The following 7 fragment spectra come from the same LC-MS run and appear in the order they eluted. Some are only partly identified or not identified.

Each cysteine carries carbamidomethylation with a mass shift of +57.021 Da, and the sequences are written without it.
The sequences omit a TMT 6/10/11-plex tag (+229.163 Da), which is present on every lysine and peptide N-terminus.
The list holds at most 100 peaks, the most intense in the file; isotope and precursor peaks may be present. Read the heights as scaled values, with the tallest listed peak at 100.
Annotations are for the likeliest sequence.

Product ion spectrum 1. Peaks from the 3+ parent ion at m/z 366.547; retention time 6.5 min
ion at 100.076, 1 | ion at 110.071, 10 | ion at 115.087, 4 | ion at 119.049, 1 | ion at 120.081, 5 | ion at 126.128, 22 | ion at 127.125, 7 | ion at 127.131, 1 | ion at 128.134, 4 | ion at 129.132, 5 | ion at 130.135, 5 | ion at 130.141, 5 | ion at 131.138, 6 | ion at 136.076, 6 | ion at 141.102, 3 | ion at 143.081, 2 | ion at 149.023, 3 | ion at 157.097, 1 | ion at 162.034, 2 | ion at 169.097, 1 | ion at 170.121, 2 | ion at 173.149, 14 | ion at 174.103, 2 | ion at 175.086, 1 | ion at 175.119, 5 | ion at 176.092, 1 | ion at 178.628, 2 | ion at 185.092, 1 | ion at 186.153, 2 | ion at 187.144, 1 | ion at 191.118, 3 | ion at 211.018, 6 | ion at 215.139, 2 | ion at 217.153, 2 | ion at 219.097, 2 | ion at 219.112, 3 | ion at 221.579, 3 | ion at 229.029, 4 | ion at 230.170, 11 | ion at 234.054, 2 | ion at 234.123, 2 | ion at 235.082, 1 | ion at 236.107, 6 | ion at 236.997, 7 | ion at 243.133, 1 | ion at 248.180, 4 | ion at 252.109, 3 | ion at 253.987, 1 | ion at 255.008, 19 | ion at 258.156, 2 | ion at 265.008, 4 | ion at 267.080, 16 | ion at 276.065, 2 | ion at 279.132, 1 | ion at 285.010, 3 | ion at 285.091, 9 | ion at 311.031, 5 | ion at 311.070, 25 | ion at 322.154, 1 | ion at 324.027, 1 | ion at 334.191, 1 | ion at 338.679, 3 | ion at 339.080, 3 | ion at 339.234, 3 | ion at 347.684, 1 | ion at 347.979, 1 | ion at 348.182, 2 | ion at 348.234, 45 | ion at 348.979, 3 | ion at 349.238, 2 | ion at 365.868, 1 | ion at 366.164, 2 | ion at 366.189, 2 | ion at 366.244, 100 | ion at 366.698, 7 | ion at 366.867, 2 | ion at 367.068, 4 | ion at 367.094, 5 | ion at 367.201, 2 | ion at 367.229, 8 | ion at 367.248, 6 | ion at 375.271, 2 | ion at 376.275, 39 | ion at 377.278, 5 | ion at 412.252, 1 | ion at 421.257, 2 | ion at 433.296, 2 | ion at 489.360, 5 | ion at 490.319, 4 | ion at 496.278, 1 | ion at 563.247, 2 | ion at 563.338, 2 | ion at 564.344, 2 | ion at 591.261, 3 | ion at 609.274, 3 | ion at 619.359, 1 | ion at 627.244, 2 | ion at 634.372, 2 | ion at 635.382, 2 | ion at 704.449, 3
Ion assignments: nothing assigned
Sequence: no peptide assigned

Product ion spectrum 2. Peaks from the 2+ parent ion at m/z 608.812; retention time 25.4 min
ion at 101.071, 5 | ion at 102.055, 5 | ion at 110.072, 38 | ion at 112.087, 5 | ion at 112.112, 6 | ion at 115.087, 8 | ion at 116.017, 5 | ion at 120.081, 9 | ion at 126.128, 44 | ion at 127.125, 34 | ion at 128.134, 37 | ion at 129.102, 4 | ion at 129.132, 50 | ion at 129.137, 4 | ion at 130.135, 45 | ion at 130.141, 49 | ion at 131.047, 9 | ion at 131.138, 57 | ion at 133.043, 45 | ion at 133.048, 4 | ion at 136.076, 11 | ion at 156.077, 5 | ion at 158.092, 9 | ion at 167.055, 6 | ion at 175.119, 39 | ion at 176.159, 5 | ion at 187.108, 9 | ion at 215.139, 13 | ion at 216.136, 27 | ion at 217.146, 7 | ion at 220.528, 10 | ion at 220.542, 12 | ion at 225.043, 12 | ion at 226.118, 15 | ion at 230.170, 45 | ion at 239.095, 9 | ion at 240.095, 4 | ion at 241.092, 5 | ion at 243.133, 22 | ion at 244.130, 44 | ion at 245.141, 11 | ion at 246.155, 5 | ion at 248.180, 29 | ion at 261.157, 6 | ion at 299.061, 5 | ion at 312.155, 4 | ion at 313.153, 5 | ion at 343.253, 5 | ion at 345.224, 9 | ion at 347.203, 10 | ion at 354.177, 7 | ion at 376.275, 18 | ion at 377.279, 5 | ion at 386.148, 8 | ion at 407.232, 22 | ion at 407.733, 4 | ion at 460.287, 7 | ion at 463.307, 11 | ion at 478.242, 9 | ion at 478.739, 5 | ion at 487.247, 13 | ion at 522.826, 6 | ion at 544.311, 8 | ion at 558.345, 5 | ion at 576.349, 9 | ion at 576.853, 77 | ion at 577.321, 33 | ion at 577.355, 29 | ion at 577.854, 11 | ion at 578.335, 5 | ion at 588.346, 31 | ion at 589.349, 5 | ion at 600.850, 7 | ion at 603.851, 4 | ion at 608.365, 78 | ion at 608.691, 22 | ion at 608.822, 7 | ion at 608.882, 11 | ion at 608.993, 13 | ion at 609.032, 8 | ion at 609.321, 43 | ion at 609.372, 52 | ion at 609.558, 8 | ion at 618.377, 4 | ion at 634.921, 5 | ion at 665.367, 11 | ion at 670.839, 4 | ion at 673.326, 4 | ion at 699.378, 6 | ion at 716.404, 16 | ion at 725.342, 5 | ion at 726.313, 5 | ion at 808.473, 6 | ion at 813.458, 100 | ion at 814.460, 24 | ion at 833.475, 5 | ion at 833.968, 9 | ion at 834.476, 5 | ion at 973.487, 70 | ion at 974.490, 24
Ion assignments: nothing assigned
Sequence: unassigned

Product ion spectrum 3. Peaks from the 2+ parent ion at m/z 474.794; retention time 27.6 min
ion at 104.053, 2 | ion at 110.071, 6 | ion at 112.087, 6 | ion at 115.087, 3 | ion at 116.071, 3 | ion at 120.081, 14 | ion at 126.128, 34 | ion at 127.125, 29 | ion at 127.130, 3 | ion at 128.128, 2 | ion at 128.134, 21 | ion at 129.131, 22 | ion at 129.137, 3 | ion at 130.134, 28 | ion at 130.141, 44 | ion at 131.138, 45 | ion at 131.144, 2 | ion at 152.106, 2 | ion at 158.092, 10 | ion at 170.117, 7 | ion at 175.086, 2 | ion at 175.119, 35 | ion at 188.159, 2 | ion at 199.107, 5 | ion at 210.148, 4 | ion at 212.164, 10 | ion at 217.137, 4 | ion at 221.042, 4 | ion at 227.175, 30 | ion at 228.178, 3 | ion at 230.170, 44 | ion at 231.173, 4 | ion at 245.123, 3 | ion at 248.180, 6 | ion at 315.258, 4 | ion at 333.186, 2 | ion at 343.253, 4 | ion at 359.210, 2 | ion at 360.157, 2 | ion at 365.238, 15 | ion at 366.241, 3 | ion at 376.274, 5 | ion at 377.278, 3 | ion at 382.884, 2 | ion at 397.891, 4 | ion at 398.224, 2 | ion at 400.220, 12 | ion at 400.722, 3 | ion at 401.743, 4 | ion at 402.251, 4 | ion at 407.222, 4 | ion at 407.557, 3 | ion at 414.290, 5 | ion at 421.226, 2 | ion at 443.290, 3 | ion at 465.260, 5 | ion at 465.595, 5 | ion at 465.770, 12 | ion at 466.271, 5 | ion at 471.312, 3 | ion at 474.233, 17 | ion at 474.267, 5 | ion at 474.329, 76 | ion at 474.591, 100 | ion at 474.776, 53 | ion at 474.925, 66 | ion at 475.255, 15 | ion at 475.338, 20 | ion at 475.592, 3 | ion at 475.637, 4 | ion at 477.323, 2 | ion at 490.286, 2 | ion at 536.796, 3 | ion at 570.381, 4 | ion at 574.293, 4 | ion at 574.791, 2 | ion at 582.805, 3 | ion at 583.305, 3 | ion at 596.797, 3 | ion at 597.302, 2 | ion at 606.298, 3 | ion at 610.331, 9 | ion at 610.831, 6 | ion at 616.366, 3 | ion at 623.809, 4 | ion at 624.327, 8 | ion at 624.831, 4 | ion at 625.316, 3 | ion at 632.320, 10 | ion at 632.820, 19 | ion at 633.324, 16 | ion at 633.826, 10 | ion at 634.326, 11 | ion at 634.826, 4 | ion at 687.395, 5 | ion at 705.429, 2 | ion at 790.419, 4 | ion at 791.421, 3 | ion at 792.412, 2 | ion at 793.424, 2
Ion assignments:
175.119 → y1 +R
471.312 → b3 +AAV
570.381 → b4 +V
158.092 → y1-NH3
112.087 → imm R-NH3
120.081 → imm F
230.170 → cleaved tag
126.128 → reporter
127.125 → reporter
127.130 → reporter
128.128 → reporter
128.134 → reporter
129.131 → reporter
129.137 → reporter
130.134 → reporter
130.141 → reporter
131.138 → reporter
131.144 → reporter
231.173 → cleaved tag isotope
Sequence: AAVVFGR, 55%

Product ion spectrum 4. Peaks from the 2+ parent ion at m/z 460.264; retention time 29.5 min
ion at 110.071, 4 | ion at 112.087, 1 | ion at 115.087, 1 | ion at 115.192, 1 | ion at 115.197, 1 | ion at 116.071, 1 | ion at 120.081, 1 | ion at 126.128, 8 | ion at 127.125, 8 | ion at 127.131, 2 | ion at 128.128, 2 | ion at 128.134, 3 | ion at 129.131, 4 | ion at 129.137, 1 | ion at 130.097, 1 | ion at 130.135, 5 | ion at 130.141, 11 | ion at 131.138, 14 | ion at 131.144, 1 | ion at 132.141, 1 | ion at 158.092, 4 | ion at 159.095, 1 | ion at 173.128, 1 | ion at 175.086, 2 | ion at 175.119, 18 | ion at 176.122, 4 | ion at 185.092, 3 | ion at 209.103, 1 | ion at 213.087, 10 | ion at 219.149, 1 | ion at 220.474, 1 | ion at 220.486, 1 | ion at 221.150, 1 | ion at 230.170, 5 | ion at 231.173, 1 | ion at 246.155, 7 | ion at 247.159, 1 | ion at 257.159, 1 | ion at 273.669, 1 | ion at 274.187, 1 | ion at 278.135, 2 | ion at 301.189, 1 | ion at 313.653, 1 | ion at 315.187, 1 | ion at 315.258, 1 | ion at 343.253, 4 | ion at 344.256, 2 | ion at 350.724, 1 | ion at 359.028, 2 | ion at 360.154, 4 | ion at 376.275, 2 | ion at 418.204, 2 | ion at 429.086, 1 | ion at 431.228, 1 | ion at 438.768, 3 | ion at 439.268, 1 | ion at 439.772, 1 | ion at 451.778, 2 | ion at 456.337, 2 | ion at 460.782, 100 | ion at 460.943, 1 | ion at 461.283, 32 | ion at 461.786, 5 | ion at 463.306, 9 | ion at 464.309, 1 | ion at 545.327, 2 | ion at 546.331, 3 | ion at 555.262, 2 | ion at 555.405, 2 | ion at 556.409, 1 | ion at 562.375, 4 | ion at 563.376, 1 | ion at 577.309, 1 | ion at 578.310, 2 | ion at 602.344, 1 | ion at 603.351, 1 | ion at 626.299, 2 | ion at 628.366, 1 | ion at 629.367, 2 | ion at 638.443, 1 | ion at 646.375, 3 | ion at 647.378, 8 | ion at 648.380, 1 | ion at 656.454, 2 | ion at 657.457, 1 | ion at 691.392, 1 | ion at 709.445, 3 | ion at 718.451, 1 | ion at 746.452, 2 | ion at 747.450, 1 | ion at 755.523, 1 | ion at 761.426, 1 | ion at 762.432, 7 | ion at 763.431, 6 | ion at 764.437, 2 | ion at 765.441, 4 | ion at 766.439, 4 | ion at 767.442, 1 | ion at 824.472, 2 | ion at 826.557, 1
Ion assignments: nothing assigned
Sequence: unidentified
Part of the spectrum fits: LLVTVAHGDAR/3 at m/z 460.94, with y1 175.119, y2 246.155, y4 418.204, b2 456.337, y5 555.262, b3 555.405, y6 626.299, b4 656.454, b5 755.523, b6 826.557

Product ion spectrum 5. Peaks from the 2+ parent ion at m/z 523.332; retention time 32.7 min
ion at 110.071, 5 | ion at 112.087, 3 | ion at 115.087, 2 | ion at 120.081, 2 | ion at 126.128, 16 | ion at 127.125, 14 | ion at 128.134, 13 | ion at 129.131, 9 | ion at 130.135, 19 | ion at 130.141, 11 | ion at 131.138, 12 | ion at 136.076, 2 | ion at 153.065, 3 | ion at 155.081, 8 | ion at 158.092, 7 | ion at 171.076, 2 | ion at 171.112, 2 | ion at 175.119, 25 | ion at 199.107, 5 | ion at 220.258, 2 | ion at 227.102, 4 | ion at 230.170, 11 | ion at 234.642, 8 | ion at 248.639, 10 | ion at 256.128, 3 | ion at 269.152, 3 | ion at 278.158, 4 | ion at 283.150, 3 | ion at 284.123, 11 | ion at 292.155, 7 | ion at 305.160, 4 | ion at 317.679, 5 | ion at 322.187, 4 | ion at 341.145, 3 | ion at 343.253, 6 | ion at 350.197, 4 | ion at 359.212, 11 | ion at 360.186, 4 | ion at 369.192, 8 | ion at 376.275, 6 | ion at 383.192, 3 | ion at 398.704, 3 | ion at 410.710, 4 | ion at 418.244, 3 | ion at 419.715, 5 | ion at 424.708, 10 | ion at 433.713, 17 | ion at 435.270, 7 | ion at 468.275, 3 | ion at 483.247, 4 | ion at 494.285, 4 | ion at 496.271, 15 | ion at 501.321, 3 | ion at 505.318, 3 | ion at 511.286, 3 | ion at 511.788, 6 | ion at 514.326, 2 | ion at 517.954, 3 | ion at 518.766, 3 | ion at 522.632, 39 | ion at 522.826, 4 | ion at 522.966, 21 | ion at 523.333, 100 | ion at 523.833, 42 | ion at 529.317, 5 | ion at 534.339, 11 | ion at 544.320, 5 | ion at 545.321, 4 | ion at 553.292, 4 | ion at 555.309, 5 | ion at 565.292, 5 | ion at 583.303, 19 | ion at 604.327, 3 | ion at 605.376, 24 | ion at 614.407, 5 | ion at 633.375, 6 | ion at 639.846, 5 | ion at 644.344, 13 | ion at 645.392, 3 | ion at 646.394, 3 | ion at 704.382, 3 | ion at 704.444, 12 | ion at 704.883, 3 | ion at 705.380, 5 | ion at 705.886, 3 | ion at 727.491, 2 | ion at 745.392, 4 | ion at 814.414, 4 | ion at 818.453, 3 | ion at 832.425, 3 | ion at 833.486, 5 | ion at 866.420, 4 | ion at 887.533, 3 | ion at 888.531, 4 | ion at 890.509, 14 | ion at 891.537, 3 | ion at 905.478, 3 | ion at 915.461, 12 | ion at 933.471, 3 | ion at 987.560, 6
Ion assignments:
175.119 → y1 +R
501.321 → b3 +AIS
614.407 → b4 +L
727.491 → b5 +I
158.092 → y1-NH3
514.326 → precursor-H2O(2+)
523.333 → precursor(2+)
112.087 → imm R-NH3
230.170 → cleaved tag
126.128 → reporter
127.125 → reporter
128.134 → reporter
129.131 → reporter
130.135 → reporter
130.141 → reporter
131.138 → reporter
523.833 → precursor(2+) isotope
Sequence: AISLIGSR, 75%
Probable second peptide in the scan: EHSPGEVAVLFR/3 at m/z 523.96, with y2 322.187, y3 435.270, b2 496.271, y4 534.339, b3 583.303, y5 605.376, y6 704.444, y7 833.486, b6 866.420, y8 890.509, y9 987.560

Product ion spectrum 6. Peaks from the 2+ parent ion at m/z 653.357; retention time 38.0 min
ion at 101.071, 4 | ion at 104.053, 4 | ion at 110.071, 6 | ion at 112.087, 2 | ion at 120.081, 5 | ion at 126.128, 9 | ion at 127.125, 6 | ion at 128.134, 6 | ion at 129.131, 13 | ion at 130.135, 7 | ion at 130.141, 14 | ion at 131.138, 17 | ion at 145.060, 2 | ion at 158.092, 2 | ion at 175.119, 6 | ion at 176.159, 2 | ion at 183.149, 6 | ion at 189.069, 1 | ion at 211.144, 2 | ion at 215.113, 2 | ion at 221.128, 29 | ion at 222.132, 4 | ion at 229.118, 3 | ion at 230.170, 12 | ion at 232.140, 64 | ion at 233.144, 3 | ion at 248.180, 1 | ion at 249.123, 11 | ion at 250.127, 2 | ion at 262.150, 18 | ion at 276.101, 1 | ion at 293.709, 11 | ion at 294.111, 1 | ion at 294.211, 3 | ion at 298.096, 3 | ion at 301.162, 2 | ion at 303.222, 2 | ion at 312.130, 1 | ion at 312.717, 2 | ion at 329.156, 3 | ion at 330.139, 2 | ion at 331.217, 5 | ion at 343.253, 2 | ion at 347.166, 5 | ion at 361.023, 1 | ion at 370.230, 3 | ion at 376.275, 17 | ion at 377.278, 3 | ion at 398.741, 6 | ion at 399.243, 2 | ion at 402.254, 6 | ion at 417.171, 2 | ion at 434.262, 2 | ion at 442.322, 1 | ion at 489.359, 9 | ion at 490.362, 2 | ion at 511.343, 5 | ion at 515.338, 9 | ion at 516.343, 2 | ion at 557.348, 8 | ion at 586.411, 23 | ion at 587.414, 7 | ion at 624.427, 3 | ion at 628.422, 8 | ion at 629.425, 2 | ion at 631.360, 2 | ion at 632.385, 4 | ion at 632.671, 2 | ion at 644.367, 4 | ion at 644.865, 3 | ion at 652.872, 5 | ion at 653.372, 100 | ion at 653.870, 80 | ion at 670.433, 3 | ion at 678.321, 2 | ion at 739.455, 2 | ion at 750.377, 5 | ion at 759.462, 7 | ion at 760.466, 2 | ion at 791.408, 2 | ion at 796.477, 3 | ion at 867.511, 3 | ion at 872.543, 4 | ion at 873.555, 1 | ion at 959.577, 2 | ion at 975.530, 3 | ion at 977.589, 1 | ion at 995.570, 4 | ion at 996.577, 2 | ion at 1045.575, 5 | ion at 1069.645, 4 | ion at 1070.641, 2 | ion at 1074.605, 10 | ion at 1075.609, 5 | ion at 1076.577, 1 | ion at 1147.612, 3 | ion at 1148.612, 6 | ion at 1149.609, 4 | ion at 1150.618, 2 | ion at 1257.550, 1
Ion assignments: nothing assigned
Sequence: unknown
Part of the spectrum fits: TAIIMLSDGR/2 at m/z 653.38, with y1 175.119, y2 232.140, y3 347.166, b2 402.254, b3 515.338, b4 628.422, y6 678.321, b5 759.462, y7 791.408, b6 872.543, b7 959.577, y9 975.530, b8 1074.605

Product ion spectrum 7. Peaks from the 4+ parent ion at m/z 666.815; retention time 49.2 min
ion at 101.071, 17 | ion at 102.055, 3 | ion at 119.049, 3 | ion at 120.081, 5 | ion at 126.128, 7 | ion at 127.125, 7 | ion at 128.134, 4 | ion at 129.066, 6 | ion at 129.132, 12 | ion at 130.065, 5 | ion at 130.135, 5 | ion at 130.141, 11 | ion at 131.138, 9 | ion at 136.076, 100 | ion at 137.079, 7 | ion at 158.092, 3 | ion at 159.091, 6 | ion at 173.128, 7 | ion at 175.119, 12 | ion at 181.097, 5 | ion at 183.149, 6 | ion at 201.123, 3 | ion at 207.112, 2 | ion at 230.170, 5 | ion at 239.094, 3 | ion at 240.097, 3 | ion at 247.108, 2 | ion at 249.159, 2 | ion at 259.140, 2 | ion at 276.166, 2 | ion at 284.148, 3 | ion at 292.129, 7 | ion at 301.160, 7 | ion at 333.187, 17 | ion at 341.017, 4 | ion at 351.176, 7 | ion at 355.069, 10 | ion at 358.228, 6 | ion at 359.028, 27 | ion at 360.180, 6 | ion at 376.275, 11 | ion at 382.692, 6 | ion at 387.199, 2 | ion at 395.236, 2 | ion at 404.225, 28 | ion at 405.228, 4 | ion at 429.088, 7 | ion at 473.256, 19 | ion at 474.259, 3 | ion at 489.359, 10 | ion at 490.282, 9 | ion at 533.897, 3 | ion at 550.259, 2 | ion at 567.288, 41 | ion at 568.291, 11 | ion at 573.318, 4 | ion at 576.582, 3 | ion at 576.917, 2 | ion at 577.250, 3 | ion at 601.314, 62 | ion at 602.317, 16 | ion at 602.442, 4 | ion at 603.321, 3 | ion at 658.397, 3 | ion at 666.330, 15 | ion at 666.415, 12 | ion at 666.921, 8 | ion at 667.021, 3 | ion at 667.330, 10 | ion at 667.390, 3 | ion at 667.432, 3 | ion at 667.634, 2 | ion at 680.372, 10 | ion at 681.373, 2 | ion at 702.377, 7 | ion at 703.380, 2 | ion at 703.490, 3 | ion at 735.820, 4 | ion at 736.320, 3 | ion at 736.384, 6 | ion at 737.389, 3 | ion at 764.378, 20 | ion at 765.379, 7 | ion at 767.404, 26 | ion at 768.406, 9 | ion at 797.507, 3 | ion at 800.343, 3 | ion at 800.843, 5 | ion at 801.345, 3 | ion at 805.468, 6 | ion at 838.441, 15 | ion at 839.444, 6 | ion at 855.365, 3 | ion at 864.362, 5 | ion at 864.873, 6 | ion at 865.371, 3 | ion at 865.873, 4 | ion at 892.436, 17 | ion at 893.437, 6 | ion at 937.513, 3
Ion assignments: nothing assigned
Sequence: no peptide assigned

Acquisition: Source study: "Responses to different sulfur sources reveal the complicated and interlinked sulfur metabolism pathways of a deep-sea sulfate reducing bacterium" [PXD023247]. The sample was taken from Oceanidesulfovibrio marinus. Recorded for this sample: run type: fraction series; strain: CS1; material: cells. The sample was digested using trypsin. The fragmentation method was HCD, and the measurements were made on Q Exactive Plus.